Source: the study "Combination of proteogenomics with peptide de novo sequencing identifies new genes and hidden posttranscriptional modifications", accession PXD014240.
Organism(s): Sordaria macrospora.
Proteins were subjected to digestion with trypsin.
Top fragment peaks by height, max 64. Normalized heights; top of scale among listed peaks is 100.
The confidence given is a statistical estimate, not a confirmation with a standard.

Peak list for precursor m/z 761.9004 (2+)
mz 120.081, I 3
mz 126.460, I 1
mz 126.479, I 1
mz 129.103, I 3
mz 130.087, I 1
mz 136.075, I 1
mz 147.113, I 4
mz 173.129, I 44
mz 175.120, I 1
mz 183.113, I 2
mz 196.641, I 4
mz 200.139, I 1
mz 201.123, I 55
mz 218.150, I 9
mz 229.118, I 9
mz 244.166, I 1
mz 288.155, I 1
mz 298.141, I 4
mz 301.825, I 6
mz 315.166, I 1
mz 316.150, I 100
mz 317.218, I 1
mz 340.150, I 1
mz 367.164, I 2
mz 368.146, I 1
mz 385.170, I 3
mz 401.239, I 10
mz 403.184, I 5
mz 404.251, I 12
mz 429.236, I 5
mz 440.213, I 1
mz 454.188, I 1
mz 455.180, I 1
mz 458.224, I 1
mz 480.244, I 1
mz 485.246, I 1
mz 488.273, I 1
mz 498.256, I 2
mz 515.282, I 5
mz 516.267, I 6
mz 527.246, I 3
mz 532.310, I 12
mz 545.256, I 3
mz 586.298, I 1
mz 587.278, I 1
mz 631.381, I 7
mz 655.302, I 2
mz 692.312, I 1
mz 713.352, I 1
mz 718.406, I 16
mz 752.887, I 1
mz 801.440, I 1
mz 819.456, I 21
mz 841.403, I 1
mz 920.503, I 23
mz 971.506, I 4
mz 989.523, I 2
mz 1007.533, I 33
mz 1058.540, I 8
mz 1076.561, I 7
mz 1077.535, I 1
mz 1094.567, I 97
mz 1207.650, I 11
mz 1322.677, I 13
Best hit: SLDISSTTSVQSVAK
How sure: 0.99
Theoretical neutral mass: 1521.7886 Da
Explained intensity: 90%
Bond coverage: 13 of 14
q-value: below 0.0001
From protein: Mannan endo-1,6-alpha-mannosidase (SMACR_01656, A0A8S8ZC70)
Organism: Sordaria macrospora
Labelled peaks: {"y(1)-H2O": 129.103, "y(1)-NH3": 130.087, "y(1)": 147.113, "a(2)": 173.129, "b(2)-H2O": 183.113, "y(2)-H2O": 200.139, "b(2)": 201.123, "y(2)": 218.150, "internal-LD": 229.118, "a(3)": 288.155, "b(3)-H2O": 298.141, "internal-SVQ": 315.166, "b(3)": 316.150, "y(3)": 317.218, "a(4)": 401.239, "internal-DISS": 403.184, "y(4)": 404.251, "b(4)": 429.236, "a(5)": 488.273, "b(5)-H2O": 498.256, "y(5)-NH3": 515.282, "b(5)": 516.267, "y(5)": 532.310, "y(6)": 631.381, "y(7)": 718.406, "y(8)-H2O": 801.440, "y(8)": 819.456, "y(9)": 920.503, "y(10)-H2O": 989.523, "y(10)": 1007.533, "y(11)-H2O": 1076.561, "y(11)-NH3": 1077.535, "y(11)": 1094.567, "y(12)": 1207.650, "y(13)": 1322.677}